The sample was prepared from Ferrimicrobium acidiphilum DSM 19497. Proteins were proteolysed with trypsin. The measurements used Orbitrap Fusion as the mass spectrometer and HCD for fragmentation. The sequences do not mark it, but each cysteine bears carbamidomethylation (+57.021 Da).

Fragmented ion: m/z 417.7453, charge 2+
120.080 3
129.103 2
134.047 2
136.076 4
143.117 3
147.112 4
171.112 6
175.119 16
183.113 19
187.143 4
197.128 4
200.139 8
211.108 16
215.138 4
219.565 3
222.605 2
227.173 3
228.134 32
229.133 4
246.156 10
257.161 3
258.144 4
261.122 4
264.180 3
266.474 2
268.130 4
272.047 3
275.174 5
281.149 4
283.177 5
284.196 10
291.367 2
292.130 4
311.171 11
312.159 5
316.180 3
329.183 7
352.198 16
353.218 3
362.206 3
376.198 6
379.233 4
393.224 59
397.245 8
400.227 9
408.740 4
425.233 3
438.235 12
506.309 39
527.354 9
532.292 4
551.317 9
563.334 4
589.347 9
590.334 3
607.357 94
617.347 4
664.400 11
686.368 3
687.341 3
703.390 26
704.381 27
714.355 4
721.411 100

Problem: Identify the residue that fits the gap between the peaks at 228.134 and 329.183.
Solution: A difference of 101.049 is observed; it matches threonine (T), residue mass 101.048.

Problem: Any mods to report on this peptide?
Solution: Nope.

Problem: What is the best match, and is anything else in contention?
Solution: LNTLFAR (confident, 99%)

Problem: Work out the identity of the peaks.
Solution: 120.080 (immonium F); 175.119 (y1); 187.143 (internal TL-CO); 197.128 (internal TL-H2O); 200.139 (a2); 211.108 (b2-NH3); 215.138 (internal TL); 228.134 (b2); 229.133 (y2-NH3); 246.156 (y2); 311.171 (b3-H2O); 312.159 (b3-NH3); 329.183 (b3); 352.198 (y6-H2O++); 362.206 (internal TLF); 376.198 (y3-NH3); 393.224 (y3); 408.740 (prec-H2O++); 506.309 (y4); 589.347 (y5-H2O); 590.334 (y5-NH3); 607.357 (y5); 703.390 (y6-H2O)
Probable co-eluting peptide: IGLLYQK (2+, m/z 417.76): 147.112 (y1); 171.112 (b2); 275.174 (y2); 284.196 (b3); 438.235 (y3); 551.317 (y4); 664.400 (y5)